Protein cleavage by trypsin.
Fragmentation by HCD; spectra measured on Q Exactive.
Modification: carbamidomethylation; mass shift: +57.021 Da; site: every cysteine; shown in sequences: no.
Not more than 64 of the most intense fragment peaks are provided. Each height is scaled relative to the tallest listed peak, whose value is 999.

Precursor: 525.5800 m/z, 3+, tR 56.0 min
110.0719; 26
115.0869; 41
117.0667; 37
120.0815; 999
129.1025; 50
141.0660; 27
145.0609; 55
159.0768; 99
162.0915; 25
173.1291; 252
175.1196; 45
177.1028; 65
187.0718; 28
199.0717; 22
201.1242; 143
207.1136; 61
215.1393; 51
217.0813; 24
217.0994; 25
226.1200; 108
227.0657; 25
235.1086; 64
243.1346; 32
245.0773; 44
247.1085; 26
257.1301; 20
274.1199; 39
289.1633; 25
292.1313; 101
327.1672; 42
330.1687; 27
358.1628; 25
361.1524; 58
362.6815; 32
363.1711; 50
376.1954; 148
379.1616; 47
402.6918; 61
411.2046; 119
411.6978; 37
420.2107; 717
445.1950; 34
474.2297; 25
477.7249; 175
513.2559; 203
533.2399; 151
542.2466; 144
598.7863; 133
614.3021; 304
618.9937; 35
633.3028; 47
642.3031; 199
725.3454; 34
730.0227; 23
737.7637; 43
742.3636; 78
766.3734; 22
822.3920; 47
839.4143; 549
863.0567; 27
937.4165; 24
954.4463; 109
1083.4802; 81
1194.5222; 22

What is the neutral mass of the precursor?
The value is 1573.718 Da, the product of (m/z − 1.00728) and 3.

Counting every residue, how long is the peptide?
Residues: 14.

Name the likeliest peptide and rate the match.
SGFSLEDPQTHSNR
How sure: 0.99

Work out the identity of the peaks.
y(1) 175.1196
y(2) 289.1633
y(3) 376.1954
y(4) 513.2559
y(4)^2+ 257.1301
y(5) 614.3021
y(6) 742.3636
y(7) 839.4143
y(7)^2+ 420.2107
y(8) 954.4463
y(8)^2+ 477.7249
y(9) 1083.4802
y(9)^2+ 542.2466
y(10)^2+ 598.7863
y(11)^2+ 642.3031
b(2) 145.0609
b(3) 292.1313
b(4) 379.1616
y(6)-NH3 725.3454
y(6)-H2O^2+ 362.6815
y(6)-NH3^2+ 363.1711
y(7)-NH3 822.3920
y(7)-H2O^2+ 411.2046
y(7)-NH3^2+ 411.6978
y(8)-NH3 937.4165
y(9)-H2O^2+ 533.2399
y(11)-H2O^2+ 633.3028
b(3)-H2O 274.1199
b(4)-H2O 361.1524
b(5)-H2O 474.2297
a(2) 117.0667
SL-CO internal 173.1291
SL internal 201.1242
FS-CO internal 207.1136
LE-CO internal 215.1393
ED-CO internal 217.0813
FS-H2O internal 217.0994
PQ internal 226.1200
ED-H2O internal 227.0657
FS internal 235.1086
LE internal 243.1346
ED internal 245.0773
PQT internal 327.1672
SLE internal 330.1687
LED internal 358.1628
SLED internal 445.1950
imm(H) 110.0719
imm(F) 120.0815

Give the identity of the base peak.
The m/z 120.0815 peak is imm(F), meaning the immonium ion of phenylalanine.

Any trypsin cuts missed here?
There are none.

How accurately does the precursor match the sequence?
m/z calculated: 525.5780. Resulting error: +3.9 ppm.

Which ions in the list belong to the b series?
b2, b3 and b4.